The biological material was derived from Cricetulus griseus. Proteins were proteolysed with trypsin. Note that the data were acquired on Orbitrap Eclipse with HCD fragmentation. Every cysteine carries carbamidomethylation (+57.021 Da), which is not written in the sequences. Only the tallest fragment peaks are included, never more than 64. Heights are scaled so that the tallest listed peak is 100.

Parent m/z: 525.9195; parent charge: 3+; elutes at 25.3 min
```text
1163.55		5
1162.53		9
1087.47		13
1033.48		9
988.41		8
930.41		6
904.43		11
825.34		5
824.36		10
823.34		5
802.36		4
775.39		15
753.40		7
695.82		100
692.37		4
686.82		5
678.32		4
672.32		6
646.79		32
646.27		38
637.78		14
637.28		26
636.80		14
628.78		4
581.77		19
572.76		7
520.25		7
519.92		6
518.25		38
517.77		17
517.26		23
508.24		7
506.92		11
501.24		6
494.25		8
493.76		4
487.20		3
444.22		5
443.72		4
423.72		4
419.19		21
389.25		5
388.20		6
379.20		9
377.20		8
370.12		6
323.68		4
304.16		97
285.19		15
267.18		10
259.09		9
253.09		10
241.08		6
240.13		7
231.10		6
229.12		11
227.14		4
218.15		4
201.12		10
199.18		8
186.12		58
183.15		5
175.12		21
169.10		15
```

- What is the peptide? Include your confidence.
  GKVEEEEEKVDER (confidence 0.99)

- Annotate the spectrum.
  169.10 → b2-NH3
175.12 → y1
186.12 → b2
201.12 → internal VE-CO
229.12 → internal VE
231.10 → internal EE-CO
241.08 → internal EE-H2O
259.09 → internal EE
267.18 → b3-H2O
285.19 → b3
304.16 → y2
323.68 → y5²⁺
379.20 → y6-H2O²⁺
388.20 → y6²⁺
419.19 → y3
443.72 → y7-H2O²⁺
444.22 → y7-H2O²⁺ isotope
487.20 → internal VEEE
506.92 → y12³⁺
508.24 → y8-H2O²⁺
518.25 → y4
519.92 → precursor-H2O³⁺
520.25 → precursor-H2O³⁺ isotope
572.76 → y9-H2O²⁺
581.77 → y9²⁺
636.80 → b11²⁺
637.28 → y10-H2O²⁺
637.78 → y10-NH3²⁺
672.32 → b6
686.82 → y11-H2O²⁺
695.82 → y11²⁺
775.39 → y6
904.43 → y7
930.41 → b8
1033.48 → y8